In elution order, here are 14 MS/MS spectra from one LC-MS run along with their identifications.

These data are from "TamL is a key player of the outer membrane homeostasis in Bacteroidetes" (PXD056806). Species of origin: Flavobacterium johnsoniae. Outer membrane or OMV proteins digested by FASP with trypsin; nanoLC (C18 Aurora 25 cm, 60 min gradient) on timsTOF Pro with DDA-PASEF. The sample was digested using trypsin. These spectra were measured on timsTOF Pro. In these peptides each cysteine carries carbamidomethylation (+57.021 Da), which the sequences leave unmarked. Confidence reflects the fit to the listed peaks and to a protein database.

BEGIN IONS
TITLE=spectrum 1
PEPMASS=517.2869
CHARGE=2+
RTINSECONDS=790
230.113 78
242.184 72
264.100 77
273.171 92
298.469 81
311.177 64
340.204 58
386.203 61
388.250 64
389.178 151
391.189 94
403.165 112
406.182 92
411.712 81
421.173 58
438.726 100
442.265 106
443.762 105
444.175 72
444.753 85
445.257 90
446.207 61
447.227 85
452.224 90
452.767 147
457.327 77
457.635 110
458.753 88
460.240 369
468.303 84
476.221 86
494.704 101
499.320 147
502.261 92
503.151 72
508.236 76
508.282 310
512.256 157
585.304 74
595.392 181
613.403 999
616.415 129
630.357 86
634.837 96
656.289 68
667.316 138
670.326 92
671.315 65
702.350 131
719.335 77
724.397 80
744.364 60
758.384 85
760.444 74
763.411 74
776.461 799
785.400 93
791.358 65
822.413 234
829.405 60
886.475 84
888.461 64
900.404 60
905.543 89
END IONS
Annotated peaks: 613.403 -> y5 | 776.461 -> y6 | 452.767 -> y7^2+ | 421.173 -> b3 | 499.320 -> y4-NH3 | 403.165 -> b3-H2O | 230.113 -> a2 | 508.282 -> precursor-H2O^2+
Call: EQYPQIKK
ID confidence: 90%
Chemical formula: C47H76N12O14; Matched intensity: 33%; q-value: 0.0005

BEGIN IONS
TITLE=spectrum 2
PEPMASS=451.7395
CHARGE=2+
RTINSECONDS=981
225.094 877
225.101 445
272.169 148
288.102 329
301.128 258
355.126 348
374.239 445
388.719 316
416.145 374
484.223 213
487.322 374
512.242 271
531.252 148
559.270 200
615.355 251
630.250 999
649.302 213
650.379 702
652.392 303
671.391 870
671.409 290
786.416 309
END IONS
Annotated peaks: 374.239 -> y3 | 487.322 -> y4 | 301.128 -> b2
Call: WNDLLNK
ID confidence: 90%
Chemical formula: C41H63N11O12; Matched intensity: 12%; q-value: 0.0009

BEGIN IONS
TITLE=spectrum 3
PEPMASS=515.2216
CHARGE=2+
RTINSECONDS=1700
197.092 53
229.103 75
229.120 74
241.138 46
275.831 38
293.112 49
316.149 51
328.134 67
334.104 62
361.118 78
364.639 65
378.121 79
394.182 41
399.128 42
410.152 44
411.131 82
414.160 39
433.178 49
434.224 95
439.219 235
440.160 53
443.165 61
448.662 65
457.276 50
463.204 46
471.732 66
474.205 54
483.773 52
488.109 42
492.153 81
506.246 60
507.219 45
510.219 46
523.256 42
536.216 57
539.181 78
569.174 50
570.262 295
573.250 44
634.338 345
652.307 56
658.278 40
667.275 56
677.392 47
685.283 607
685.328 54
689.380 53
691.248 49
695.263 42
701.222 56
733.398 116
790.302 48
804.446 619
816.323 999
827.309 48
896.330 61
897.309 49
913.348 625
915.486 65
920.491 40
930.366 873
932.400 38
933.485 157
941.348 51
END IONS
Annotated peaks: 439.219 -> y3 | 570.262 -> y4 | 685.283 -> y5 | 816.323 -> y6 | 930.366 -> y7 | 667.275 -> y5-H2O | 913.348 -> y7-NH3 | 197.092 -> b2-NH3 | 328.134 -> b3-NH3 | 293.112 -> internal YE | 361.118 -> internal NMD | 492.153 -> internal NMDM | 539.181 -> internal DMYE
Call: VNMDMYEK
ID confidence: 99%
Chemical formula: C43H68N10O15S2; Matched intensity: 52%; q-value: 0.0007

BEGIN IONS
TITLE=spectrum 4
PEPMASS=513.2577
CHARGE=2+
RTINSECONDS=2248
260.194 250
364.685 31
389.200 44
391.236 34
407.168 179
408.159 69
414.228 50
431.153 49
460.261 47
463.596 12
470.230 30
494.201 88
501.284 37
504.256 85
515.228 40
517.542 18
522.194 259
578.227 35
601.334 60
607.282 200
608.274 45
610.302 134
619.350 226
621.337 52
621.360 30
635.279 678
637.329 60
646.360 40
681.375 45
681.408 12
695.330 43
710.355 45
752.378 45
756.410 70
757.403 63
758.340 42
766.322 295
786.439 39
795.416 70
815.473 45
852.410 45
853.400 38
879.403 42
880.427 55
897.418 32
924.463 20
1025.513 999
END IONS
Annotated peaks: 260.194 -> y2 | 391.236 -> y3 | 619.350 -> y5 | 756.410 -> y6 | 414.228 -> y7^2+ | 407.168 -> b4 | 522.194 -> b5 | 635.279 -> b6 | 766.322 -> b7 | 879.403 -> b8 | 601.334 -> y5-H2O | 494.201 -> a5 | 607.282 -> a6 | 504.256 -> precursor-H2O^2+ | 1025.513 -> precursor
Call: [-17.0265]-QSAHDLMIK
ID confidence: 99%
Chemical formula: C44H72N12O14S; Matched intensity: 71%; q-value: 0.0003

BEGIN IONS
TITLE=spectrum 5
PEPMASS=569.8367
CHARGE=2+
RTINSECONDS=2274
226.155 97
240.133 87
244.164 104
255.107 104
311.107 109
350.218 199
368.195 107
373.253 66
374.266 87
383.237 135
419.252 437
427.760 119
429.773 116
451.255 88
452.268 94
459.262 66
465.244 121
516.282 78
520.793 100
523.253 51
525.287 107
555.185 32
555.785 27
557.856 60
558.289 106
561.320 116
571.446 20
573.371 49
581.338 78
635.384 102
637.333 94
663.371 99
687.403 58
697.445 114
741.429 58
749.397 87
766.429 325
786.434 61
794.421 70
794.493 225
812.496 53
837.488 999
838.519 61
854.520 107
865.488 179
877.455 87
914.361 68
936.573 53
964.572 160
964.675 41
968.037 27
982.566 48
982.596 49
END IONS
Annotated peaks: 373.253 -> y3 | 854.520 -> y7 | 427.760 -> y7^2+ | 766.429 -> b7 | 865.488 -> b8 | 964.572 -> b9 | 837.488 -> y7-NH3 | 419.252 -> y7-NH3^2+ | 749.397 -> b7-NH3 | 561.320 -> precursor-NH3^2+ | 581.338 -> internal PLRDV
Call: GNIPLRDVVR
ID confidence: 90%
Chemical formula: C49H87N17O14; Matched intensity: 43%; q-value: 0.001

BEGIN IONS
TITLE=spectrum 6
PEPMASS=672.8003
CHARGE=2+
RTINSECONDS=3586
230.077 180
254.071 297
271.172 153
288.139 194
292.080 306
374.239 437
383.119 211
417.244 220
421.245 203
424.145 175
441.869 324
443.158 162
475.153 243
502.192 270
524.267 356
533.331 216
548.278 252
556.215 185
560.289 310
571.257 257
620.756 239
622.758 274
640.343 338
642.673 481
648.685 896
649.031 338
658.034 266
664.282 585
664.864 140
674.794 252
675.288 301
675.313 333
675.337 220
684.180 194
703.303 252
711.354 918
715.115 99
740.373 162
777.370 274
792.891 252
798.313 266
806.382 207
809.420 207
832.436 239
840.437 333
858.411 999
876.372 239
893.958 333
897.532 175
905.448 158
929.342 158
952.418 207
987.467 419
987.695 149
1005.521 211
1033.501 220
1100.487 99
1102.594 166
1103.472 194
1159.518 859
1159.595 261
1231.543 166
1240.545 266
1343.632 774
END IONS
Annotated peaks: 417.244 -> y3 | 548.278 -> y4 | 711.354 -> y5 | 858.411 -> y6 | 987.467 -> y7 | 1159.518 -> y9 | 271.172 -> y2-NH3 | 571.257 -> y9-H2O^2+ | 664.282 -> precursor-NH3^2+
Call: NAGDEFYMEIR
ID confidence: 99%
Chemical formula: C58H85N15O20S; Matched intensity: 24%; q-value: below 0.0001

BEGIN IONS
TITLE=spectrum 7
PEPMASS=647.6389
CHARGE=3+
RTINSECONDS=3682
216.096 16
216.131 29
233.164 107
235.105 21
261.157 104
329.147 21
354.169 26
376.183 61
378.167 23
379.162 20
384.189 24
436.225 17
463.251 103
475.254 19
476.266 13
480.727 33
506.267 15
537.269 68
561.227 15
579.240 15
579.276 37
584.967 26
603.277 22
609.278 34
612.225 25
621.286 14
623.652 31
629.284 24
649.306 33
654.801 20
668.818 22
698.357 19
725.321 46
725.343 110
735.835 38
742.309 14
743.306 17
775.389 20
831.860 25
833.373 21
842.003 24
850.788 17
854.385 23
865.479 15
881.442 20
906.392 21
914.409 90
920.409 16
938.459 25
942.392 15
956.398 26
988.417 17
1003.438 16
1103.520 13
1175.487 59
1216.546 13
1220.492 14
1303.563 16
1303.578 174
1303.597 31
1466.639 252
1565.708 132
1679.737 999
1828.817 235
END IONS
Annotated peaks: 463.251 -> y4 | 725.343 -> y6 | 1003.438 -> y8 | 1175.487 -> y10 | 1303.578 -> y11 | 1466.639 -> y12 | 1565.708 -> y13 | 914.409 -> y15^2+ | 261.157 -> b2 | 376.183 -> b3 | 475.254 -> b4 | 881.442 -> b7 | 938.459 -> b8 | 1216.546 -> b10 | 854.385 -> b14^2+ | 216.131 -> y2-H2O | 354.169 -> y6-H2O^2+ | 579.240 -> y10-H2O^2+ | 725.321 -> y12-NH3^2+ | 831.860 -> y14-H2O^2+ | 233.164 -> a2 | 216.096 -> internal QS | 378.167 -> internal DVY
Call: LFDVYKDGYDFDTQSK
ID confidence: 99%
Chemical formula: C89H125N19O30; Matched intensity: 41%; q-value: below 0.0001

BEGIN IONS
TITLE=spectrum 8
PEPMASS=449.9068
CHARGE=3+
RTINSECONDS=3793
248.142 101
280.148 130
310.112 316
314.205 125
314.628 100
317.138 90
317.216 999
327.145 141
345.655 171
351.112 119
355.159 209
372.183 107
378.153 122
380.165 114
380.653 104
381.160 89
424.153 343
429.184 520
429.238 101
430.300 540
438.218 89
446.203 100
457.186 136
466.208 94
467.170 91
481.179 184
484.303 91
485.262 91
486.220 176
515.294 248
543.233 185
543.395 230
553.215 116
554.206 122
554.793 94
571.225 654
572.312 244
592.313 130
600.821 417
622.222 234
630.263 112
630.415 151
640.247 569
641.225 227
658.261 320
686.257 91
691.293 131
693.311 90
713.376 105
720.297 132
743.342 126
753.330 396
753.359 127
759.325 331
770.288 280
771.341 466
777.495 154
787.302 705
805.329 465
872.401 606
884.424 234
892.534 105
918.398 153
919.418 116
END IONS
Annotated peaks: 317.216 -> y3 | 430.300 -> y4 | 543.395 -> y5 | 630.415 -> y6 | 777.495 -> y7 | 572.312 -> y10^2+ | 600.821 -> y11^2+ | 457.186 -> b4 | 571.225 -> b5 | 805.329 -> b7 | 918.398 -> b8 | 592.313 -> y11-NH3^2+ | 553.215 -> b5-H2O | 554.206 -> b5-NH3 | 787.302 -> b7-H2O | 429.184 -> a4 | 543.233 -> a5 | 310.112 -> internal GDH | 314.205 -> internal SIL
Call: FGDHNFSILIGK
ID confidence: 99%
Chemical formula: C63H94N16O17; Matched intensity: 44%; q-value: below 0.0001

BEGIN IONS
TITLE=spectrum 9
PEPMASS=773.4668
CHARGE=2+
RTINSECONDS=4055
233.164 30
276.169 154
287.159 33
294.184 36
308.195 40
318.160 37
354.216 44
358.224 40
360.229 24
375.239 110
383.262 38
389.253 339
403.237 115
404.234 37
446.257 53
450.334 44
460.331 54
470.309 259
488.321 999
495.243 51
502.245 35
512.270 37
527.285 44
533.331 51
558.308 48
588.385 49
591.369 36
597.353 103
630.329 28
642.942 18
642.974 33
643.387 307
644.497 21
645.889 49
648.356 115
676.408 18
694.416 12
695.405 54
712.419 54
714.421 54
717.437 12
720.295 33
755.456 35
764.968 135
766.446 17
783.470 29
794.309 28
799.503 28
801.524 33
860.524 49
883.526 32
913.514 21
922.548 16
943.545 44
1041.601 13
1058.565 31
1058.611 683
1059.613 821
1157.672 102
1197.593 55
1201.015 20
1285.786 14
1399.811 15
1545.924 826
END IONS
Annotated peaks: 446.257 -> y4 | 648.356 -> y6 | 1058.611 -> y10 | 1157.672 -> y11 | 643.387 -> y12^2+ | 389.253 -> b3 | 488.321 -> b4 | 799.503 -> b7 | 1399.811 -> b13 | 943.545 -> y9-H2O | 470.309 -> b4-H2O | 591.369 -> b11-H2O^2+ | 233.164 -> a2 | 1545.924 -> precursor | 276.169 -> internal FK | 375.239 -> internal FKV | 1059.613 -> y10 M+1
Call: IFKVPTIVTTVAEK
ID confidence: 99%
Chemical formula: C73H124N16O20; Matched intensity: 72%; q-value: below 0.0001

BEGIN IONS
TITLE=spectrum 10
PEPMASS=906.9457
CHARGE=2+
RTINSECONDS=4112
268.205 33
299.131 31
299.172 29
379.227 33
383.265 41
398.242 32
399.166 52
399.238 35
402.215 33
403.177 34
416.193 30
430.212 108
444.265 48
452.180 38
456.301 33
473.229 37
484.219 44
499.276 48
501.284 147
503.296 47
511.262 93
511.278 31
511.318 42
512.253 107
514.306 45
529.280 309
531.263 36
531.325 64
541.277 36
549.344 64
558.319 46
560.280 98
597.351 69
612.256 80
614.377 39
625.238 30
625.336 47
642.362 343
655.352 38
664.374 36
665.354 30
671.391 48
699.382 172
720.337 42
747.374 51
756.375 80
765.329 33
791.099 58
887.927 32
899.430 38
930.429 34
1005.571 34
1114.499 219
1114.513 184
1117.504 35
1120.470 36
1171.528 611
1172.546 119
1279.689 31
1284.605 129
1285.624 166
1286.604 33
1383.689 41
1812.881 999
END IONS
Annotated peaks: 560.280 -> y4 | 1114.499 -> y9 | 1171.528 -> y10 | 1284.605 -> y11 | 1383.689 -> y12 | 756.375 -> y13^2+ | 430.212 -> b4 | 529.280 -> b5 | 642.362 -> b6 | 699.382 -> b7 | 747.374 -> y13-H2O^2+ | 511.262 -> b5-H2O | 512.253 -> b5-NH3 | 625.336 -> b6-NH3 | 402.215 -> a4 | 501.284 -> a5 | 671.391 -> a7 | 1812.881 -> precursor | 299.172 -> internal GLQ | 398.242 -> internal GLQV
Call: MGLQVLGPDVNESYYK
ID confidence: 90%
Chemical formula: C81H125N19O26S; Matched intensity: 63%; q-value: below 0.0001

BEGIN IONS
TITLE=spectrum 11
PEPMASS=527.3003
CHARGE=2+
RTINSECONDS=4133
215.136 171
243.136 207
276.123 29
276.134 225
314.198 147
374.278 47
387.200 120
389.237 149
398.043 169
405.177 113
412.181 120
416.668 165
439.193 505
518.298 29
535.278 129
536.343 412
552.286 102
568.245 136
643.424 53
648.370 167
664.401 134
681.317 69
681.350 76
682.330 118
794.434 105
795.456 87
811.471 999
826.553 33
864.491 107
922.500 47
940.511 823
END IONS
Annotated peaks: 536.343 -> y4 | 664.401 -> y5 | 811.471 -> y6 | 940.511 -> y7 | 243.136 -> b2 | 681.317 -> b5 | 794.434 -> y6-NH3 | 922.500 -> y7-H2O | 215.136 -> a2 | 518.298 -> precursor-H2O^2+ | 276.134 -> internal FQ | 405.177 -> internal EFQ | 439.193 -> internal FQY
Call: IEFQYLIK
ID confidence: 99%
Chemical formula: C52H80N10O13; Matched intensity: 66%; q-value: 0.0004

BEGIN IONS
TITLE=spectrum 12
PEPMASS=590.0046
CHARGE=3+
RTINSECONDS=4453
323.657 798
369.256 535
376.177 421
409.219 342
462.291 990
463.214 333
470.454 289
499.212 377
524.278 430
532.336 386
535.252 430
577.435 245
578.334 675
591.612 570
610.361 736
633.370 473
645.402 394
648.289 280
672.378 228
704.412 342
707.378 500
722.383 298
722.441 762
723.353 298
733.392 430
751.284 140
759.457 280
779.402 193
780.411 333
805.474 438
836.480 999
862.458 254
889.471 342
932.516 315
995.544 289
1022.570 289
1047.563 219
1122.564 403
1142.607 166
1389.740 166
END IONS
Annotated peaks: 462.291 -> y4 | 722.441 -> y6 | 836.480 -> y7 | 1022.570 -> y9 | 369.256 -> b3 | 645.402 -> b5 | 932.516 -> b8 | 1142.607 -> b10-NH3 | 1389.740 -> b12-H2O
Call: VRLYLTGENLFTITK
ID confidence: 90%
Chemical formula: C82H134N20O23; Matched intensity: 28%; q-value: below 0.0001

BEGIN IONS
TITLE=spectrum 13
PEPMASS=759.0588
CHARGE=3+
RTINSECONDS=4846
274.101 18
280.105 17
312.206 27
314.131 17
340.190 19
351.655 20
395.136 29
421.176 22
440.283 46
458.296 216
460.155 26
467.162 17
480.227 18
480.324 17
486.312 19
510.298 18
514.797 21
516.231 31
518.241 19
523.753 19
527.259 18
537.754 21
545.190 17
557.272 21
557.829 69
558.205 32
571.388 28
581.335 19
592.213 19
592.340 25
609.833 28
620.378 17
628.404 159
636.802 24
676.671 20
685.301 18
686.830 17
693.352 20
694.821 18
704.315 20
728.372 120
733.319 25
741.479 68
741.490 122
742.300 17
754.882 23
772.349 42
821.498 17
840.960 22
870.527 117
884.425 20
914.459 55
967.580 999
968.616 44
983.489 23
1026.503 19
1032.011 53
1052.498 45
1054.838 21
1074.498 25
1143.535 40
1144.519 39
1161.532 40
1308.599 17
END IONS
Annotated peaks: 458.296 -> y4 | 571.388 -> y5 | 628.404 -> y6 | 741.490 -> y7 | 870.527 -> y8 | 967.580 -> y9 | 557.829 -> y10^2+ | 1032.011 -> y18^2+ | 728.372 -> b7 | 914.459 -> b8 | 1074.498 -> b9 | 1161.532 -> b10 | 1308.599 -> b11 | 440.283 -> y4-H2O | 592.340 -> y11-H2O^2+ | 581.335 -> b6-H2O | 1143.535 -> b10-H2O | 395.136 -> internal CSF
Call: VILGSEEWCSFPELGIPTIK
ID confidence: 99%
Chemical formula: C105H163N23O31S; Matched intensity: 67%; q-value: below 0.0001

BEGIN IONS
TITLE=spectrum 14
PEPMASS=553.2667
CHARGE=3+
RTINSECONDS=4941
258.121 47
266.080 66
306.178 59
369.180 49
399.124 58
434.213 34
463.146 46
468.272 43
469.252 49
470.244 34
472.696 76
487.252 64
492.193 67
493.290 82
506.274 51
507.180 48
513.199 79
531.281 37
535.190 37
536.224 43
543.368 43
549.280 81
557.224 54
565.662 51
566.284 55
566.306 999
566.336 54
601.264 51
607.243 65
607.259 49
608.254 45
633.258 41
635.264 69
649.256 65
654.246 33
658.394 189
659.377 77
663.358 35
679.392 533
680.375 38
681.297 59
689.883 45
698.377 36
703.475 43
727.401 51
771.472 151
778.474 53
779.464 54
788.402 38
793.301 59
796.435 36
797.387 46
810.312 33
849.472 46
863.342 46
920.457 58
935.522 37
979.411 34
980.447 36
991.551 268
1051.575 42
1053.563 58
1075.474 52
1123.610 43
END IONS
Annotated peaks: 469.252 -> y3 | 566.306 -> y4 | 679.392 -> y5 | 778.474 -> y6 | 1051.575 -> y9 | 536.224 -> b4 | 607.259 -> b5 | 979.411 -> b9 | 549.280 -> y4-NH3
Call: DYWAASDAVLPFFR
ID confidence: 90%
Chemical formula: C80H108N18O21; Matched intensity: 37%; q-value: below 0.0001